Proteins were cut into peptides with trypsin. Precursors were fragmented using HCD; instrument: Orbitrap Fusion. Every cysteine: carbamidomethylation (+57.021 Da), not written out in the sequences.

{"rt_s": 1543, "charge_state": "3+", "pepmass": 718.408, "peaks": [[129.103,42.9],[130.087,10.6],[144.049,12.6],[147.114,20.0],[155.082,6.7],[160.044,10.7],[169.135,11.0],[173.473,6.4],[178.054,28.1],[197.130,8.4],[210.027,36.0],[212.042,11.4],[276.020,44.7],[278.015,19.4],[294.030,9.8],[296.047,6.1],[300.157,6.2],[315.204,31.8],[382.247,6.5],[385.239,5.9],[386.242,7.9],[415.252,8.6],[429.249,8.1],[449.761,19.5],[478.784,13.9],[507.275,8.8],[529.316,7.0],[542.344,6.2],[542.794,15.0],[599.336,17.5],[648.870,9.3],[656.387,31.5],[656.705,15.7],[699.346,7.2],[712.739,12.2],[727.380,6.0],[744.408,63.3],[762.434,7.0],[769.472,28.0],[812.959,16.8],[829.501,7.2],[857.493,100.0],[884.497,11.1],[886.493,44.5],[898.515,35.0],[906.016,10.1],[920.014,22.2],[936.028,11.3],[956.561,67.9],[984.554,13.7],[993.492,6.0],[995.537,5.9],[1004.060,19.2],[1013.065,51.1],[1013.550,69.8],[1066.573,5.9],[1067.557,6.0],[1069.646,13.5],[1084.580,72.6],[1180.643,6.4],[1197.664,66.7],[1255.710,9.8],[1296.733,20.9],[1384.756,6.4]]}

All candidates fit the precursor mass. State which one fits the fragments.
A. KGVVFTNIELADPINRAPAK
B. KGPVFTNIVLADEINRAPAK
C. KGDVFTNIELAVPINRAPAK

B fits best.

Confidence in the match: firm, 99%
Fragment annotation:
147.11,y(1)
315.20,y(3)
386.24,y(4)
542.34,y(5)
656.39,y(6)
769.47,y(7)
385.24,y(7)++
898.52,y(8)
449.76,y(8)++
1013.55,y(9)
507.28,y(9)++
1084.58,y(10)
542.79,y(10)++
1197.66,y(11)
599.34,y(11)++
1296.73,y(12)
648.87,y(12)++
762.43,y(14)++
812.96,y(15)++
886.49,y(16)++
936.03,y(17)++
984.55,y(18)++
656.71,y(18)+++
1013.07,y(19)++
382.25,b(4)
529.32,b(5)
744.41,b(7)
857.49,b(8)
429.25,b(8)++
956.56,b(9)
478.78,b(9)++
1069.65,b(10)
1255.71,b(12)
1384.76,b(13)
884.50,b(16)++
920.01,b(17)++
1004.06,b(19)++
129.10,y(1)-H2O
130.09,y(1)-NH3
995.54,y(9)-H2O
1066.57,y(10)-H2O
1067.56,y(10)-NH3
1180.64,y(11)-NH3
727.38,b(7)-NH3
829.50,a(8)
712.74,p-NH3+++
155.08,int. GP
169.14,int. PV-CO
197.13,int. PV
300.16,int. LAD